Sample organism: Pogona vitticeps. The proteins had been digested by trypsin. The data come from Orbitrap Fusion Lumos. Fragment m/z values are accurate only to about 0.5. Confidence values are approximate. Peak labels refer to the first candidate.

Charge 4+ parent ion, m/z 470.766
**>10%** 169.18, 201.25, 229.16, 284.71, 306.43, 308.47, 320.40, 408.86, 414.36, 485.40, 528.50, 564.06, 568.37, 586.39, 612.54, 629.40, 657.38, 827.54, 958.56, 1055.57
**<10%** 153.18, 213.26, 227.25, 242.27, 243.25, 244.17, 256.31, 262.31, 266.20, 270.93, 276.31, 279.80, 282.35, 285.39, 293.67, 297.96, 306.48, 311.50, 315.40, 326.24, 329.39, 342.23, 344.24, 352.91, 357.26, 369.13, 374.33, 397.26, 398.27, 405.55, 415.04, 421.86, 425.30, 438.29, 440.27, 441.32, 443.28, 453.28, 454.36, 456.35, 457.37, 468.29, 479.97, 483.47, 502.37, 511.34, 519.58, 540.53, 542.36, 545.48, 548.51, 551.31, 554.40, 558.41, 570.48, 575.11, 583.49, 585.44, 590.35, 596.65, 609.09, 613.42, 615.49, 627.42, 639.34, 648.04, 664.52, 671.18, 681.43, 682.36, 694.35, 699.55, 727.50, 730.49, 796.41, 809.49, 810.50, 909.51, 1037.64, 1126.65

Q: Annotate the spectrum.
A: 827.54 = y7+, 528.50 = y9++, 586.39 = b5+, 1055.57 = y9+, 568.37 = b5-H2O+, 612.54 = y11++, 414.36 = y7++, 657.38 = b6+, 564.06 = y10++, 485.40 = b4+ or y4-NH3+, 408.86 = y11+++, 629.40 = a6+, 320.40 = y8+++ or b6-H2O++, 958.56 = y8+, 308.47 = y5++, 374.33 = y3+, 615.49 = y5+, 558.41 = a5+, 479.97 = y8++, 293.67 = b5++, 457.37 = a4+, 1126.65 = y10+, 502.37 = y4+, 809.49 = y7-H2O+, 242.27 = y2-H2O+, 730.49 = y6+, 227.25 = b2-NH3+, 810.50 = y7-H2O+ isotope

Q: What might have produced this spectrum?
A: SRLQTAPAPMPDLKNIK
Conf.: almost certain

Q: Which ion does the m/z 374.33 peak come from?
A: The signal at m/z 374.33 corresponds to y3+, namely the last 3 residues (NIK), charge 1+.

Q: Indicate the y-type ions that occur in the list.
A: y3, y4, y5, y6, y7, y8, y9, y10 and y11.